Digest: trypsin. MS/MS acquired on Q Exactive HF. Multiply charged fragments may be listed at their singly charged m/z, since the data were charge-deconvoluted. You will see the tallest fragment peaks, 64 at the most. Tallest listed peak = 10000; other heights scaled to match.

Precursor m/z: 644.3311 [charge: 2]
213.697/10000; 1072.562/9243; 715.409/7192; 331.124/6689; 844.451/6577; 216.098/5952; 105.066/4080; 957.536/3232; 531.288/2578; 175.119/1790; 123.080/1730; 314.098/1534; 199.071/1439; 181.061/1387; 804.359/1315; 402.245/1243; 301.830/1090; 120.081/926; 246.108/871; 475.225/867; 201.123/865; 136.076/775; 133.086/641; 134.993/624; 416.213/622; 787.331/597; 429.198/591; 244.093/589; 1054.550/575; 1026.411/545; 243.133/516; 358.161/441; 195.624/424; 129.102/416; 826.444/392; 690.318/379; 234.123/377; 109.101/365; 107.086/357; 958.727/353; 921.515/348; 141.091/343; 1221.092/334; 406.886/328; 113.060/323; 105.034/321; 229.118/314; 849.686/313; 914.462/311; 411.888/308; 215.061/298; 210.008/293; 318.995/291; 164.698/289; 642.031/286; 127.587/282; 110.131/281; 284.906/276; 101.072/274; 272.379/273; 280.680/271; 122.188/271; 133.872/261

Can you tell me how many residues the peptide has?
11 residues.

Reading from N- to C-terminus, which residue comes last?
It is arginine (R).

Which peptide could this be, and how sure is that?
SQDLEAIENLR
Certainty: 0.99
Alternatives: none found

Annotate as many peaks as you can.
1072.56 is y9, 715.41 is y6, 331.12 is b3, 844.45 is y7, 216.10 is b2, 957.54 is y8, 531.29 is y4, 175.12 is y1, 314.10 is b3-NH3, 199.07 is b2-NH3, 402.25 is y3, 201.12 is internal DL-CO, 429.20 is internal DLEA, 244.09 is internal QD, 1054.55 is y9-H2O, 243.13 is internal LE, 358.16 is internal DLE, 826.44 is y7-H2O, 229.12 is internal DL, 101.07 is immonium Q

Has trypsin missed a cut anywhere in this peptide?
No, none.

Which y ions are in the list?
y1, y3, y4, y6, y7, y8 and y9.

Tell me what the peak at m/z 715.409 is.
m/z 715.409, ion y6, the last 6 residues (AIENLR), charge 1+.